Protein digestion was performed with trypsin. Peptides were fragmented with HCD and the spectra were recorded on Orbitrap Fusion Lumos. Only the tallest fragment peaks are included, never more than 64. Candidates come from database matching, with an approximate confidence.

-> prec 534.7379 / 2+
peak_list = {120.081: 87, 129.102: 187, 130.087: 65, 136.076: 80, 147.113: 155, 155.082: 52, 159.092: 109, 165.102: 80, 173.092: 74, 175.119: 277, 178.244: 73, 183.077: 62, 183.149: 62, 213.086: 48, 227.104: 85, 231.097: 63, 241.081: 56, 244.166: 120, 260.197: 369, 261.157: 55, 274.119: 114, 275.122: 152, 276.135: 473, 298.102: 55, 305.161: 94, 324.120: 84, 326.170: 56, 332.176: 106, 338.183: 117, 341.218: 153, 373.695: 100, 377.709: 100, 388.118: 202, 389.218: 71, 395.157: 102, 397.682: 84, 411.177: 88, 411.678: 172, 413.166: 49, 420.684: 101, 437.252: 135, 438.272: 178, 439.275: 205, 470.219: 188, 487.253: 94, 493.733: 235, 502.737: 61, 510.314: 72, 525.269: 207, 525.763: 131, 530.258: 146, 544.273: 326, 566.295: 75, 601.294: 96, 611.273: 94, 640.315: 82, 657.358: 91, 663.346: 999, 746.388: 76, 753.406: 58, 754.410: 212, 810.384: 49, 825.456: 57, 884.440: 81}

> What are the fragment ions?
175.119 = y1 +R, 338.183 = y2 +Y, 437.252 = y3 +V, 566.295 = y4 +E, 663.346 = y5 +P, 332.176 = y5++, 810.384 = y6 +M[Oxidation], 470.219 = y7++ +E, 746.388 = y6-CH4SO, 241.081 = b2-H2O, 388.118 = b3-H2O, 231.097 = a2, 502.737 = precursor-CH4SO++, 326.170 = internal-PEV, 136.076 = Y immonium

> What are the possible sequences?
EEM[Oxidation]PEVYR
Confidence: almost certain, 99%
Likely also present: EADPLGPENK (2+), giving 147.113 = y1, 261.157 = y2, 413.166 = b4, 487.253 = y4, 544.273 = y5, 657.358 = y6, 754.410 = y7